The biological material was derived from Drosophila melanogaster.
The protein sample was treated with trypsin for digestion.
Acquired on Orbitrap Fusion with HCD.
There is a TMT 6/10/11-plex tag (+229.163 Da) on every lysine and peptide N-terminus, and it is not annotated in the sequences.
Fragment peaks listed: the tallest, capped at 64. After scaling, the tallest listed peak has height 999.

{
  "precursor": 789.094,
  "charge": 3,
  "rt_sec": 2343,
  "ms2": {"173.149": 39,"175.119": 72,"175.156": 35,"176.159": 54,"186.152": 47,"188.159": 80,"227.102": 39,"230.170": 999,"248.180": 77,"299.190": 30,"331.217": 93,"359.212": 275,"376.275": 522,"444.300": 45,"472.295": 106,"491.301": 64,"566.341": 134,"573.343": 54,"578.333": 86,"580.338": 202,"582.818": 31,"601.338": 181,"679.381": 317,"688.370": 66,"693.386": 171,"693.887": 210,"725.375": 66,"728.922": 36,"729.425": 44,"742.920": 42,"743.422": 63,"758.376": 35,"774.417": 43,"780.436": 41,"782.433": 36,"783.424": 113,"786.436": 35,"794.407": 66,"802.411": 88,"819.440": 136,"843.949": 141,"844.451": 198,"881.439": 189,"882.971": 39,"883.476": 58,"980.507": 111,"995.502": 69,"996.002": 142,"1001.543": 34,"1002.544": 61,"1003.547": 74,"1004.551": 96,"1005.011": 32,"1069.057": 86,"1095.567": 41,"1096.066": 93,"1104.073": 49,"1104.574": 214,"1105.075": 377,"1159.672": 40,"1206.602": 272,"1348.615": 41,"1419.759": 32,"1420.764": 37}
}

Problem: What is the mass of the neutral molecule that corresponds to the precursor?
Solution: The m/z less the proton mass (1.00728), all multiplied by 3, is 2364.260 Da.

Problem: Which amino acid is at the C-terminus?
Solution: Lysine (K)

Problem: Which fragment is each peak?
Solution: 376.275 = y1 +K; 491.301 = y2 +D; 578.333 = y3 +S; 679.381 = y4 +T; 794.407 = y5 +D; 881.439 = y6 +S; 980.507 = y7 +V; 1206.602 = y9 +PE; 782.433 = y10^2+ +K; 882.971 = y12^2+ +SN; 359.212 = b1 +E; 472.295 = b2 +L; 601.338 = b3 +E; 688.370 = b4 +S; 802.411 = b5 +N; 1159.672 = b6 +K; 580.338 = b6^2+; 693.386 = b8^2+ +PE; 742.920 = b9^2+ +V; 786.436 = b10^2+ +S; 843.949 = b11^2+ +D; 995.502 = b14^2+ +TSD; 331.217 = a1; 444.300 = a2; 573.343 = a3; 774.417 = a5; 783.424 = precursor-17^3+; 227.102 = internal-PE; 230.170 = whole tag; 693.887 = b8^2+ isotope; 743.422 = b9^2+ isotope; 844.451 = b11^2+ isotope; 883.476 = y12^2+ isotope; 996.002 = b14^2+ isotope

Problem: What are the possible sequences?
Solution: ELESNKPEVSDTSDK, near certain